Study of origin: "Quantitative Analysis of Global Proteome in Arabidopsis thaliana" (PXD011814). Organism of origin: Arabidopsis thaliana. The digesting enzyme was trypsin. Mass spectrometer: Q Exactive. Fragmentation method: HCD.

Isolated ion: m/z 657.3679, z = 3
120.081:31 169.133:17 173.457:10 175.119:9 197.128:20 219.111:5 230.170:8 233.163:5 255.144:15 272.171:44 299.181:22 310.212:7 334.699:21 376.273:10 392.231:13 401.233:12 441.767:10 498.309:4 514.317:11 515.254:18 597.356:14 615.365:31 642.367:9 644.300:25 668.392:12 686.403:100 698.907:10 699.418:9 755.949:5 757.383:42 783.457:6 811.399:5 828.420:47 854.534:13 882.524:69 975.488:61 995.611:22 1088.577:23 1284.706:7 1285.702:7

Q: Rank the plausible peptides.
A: [TMT6plex]-GNITAPVIFALENEPR
Match probability: 99%

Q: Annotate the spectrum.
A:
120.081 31 imm. F
169.133 17 internal PV-CO
173.457 10 none
175.119 9 y1
197.128 20 internal PV
219.111 5 internal FA
230.170 8 tag ion
233.163 5 none
255.144 15 y2-NH3
272.171 44 y2
299.181 22 none
310.212 7 internal PVI
334.699 21 none
376.273 10 none
392.231 13 none
401.233 12 b2
441.767 10 none
498.309 4 none
514.317 11 b3
515.254 18 y4
597.356 14 b4-H2O
615.365 31 b4
642.367 9 none
644.300 25 y5
668.392 12 b5-H2O
686.403 100 b5
698.907 10 none
699.418 9 none
755.949 5 none
757.383 42 y6
783.457 6 b6
811.399 5 y7-NH3
828.420 47 y7
854.534 13 a7
882.524 69 b7
975.488 61 y8
995.611 22 b8
1088.577 23 y9
1284.706 7 none
1285.702 7 none

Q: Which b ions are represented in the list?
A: b2, b3, b4, b5, b6, b7 and b8.

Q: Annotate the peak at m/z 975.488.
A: That's y8 at m/z 975.488, in other words the last 8 residues (FALENEPR), charge 1+.

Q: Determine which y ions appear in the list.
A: y1, y2, y4, y5, y6, y7, y8 and y9.